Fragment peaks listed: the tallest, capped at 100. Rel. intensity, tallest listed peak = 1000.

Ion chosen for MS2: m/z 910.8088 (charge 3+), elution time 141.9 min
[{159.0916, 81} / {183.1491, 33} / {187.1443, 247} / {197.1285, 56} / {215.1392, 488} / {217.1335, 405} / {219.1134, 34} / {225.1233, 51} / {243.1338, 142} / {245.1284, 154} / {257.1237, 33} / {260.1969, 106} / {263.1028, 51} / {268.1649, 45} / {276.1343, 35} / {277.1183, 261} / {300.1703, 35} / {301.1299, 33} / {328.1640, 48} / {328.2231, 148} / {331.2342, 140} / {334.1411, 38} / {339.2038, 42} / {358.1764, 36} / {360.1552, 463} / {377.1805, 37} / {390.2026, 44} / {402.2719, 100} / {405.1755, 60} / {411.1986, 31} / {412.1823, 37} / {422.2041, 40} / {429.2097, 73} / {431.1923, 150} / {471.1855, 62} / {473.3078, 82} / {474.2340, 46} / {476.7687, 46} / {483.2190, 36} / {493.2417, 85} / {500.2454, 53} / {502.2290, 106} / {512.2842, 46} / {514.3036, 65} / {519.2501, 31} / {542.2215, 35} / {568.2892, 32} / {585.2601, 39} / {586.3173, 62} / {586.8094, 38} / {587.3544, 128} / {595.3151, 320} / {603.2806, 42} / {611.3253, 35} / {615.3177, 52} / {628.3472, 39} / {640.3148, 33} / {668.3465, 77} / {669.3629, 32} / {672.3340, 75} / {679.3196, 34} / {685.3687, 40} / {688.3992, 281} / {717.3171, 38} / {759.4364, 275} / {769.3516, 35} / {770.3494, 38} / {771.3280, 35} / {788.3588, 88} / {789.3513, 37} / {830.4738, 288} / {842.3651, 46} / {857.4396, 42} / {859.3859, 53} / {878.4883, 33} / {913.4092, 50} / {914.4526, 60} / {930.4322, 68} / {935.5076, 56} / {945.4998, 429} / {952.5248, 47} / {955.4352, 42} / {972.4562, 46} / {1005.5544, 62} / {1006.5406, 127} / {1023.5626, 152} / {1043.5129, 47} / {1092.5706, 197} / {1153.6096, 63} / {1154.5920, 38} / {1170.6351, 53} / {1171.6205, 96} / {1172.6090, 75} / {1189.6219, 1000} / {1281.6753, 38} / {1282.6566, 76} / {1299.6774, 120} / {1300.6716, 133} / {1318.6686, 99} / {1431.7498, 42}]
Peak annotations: y2 +LK 260.1969 | y3 +A 331.2342 | y4 +A 402.2719 | y5 +A 473.3078 | y6 +N 587.3544 | y7 +T 688.3992 | y8 +A 759.4364 | y9 +A 830.4738 | y10 +D 945.4998 | y11 +F 1092.5706 | y12 +P 1189.6219 | y12^2+ 595.3151 | y13 +E 1318.6686 | y14 +L 1431.7498 | b2 +TL 215.1392 | b3 +I 328.2231 | b4 +W 514.3036 | b5 +N 628.3472 | b6 +G 685.3687 | b9 +PLG 952.5248 | b10 +A 1023.5626 | b11 +F 1170.6351 | b12 +E 1299.6774 | y12-H2O 1171.6205 | b2-H2O 197.1285 | b5-NH3 611.3253 | b6-NH3 668.3465 | b9-NH3 935.5076 | b10-H2O 1005.5544 | b10-NH3 1006.5406 | b11-NH3 1153.6096 | b12-H2O 1281.6753 | b12-NH3 1282.6566 | a2 187.1443 | internal PF-CO 217.1335 | internal AF 219.1134 | internal EL-H2O 225.1233 | internal EL 243.1338 | internal PF 245.1284 | internal NAA 257.1237 | internal FD 263.1028 | internal GPL 268.1649 | internal GAF 276.1343 | internal FE 277.1183 | internal IW 300.1703 | internal WN 301.1299 | internal NAAA 328.1640 | internal FDA 334.1411 | internal PLGA 339.2038 | internal PFD 360.1552 | internal FEL 390.2026 | internal GAFE 405.1755 | internal PFDA 431.1923 | internal PFDAA 502.2290 | internal PFDAAT 603.2806 | internal PLGAFE 615.3177 | imm W 159.0916 | b12 iso1 1300.6716
Proposed peptide: TLIWNGPLGAFELEPFDAATNAAALK (very strong, 99%)
Chemical formula: C127H192N30O37; Calculated mass: 2729.4065 Da; Bond coverage: 21 of 25; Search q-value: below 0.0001; Source protein: Phosphoglycerate kinase (pgk, Q5LR94); Position in protein: 312-337; Taxon: Ruegeria pomeroyi; Measured neutral mass: 2729.405 Da; Order not shown by the fragments: T1-L2, P7-G9, L25-K26

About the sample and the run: Organisms in this study: Alteromonas macleodii and Ruegeria pomeroyi DSS-3. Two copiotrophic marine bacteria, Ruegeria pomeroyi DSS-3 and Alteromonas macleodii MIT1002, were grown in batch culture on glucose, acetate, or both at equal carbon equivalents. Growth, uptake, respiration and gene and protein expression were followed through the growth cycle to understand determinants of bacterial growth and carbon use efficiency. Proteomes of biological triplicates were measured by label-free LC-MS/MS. Recorded for this sample: strain: DSS-3; material: cells; medium: acetate. Digestion: trypsin. Data acquired on Orbitrap Fusion.